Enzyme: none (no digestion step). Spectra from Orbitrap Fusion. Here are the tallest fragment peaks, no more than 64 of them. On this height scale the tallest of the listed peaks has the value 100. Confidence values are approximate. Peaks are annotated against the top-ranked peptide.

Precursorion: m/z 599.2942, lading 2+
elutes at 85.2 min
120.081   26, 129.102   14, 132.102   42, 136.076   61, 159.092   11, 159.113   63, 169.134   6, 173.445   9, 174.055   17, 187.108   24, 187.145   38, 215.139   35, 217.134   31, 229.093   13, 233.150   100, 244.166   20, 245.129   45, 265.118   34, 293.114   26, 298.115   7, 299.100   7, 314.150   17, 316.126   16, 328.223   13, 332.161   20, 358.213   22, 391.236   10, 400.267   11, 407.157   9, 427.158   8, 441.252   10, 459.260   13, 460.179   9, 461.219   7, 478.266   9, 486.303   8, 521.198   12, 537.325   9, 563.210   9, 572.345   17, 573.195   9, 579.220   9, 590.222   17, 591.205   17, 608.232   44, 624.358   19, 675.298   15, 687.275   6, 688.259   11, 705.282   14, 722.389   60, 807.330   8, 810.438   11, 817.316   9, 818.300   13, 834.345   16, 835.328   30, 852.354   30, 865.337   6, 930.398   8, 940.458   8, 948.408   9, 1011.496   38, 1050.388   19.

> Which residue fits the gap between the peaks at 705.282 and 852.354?
The interval measures 147.072 and matches phenylalanine (F), residue mass 147.068.

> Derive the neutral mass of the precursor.
M = (m/z − 1.00728) × 2 = 1196.574 Da.

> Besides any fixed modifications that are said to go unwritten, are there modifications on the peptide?
No, none.

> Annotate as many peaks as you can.
F immonium at 120.081 | y1 at 132.102 | Y immonium at 136.076 | y2-18 at 215.139 | int. PF-28 at 217.134 | int. NN at 229.093 | y2 at 233.150 | int. PF at 245.129 | a2 at 265.118 | b2 at 293.114 | int. NNS-18 at 298.115 | int. SPF-18 at 314.150 | int. NNS at 316.126 | y3-18 at 328.223 | int. SPF at 332.161 | int. PFL at 358.213 | b3 at 407.157 | int. PFLT at 459.260 | b4 at 521.198 | y5-18 at 572.345 | b5-18 at 590.222 | b5-17 at 591.205 | b5 at 608.232 | b6-18 at 687.275 | b6-17 at 688.259 | b6 at 705.282 | b7-18 at 834.345 | b7-17 at 835.328 | b7 at 852.354 | b8-17 at 948.408

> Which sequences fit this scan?
YENNSPFLTI
Match confidence: almost certain, 99%

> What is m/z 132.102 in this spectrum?
The peak at m/z 132.102 belongs to y1, i.e. the last residue (I), charge 1+.

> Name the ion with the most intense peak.
m/z 233.150 is identified as y2, representing the last 2 residues (TI), charge 1+.

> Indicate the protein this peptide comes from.
Dolichyl-diphosphooligosaccharide--protein glycosyltransferase subunit 1 (RPN1, P04843), residues 218 to 227.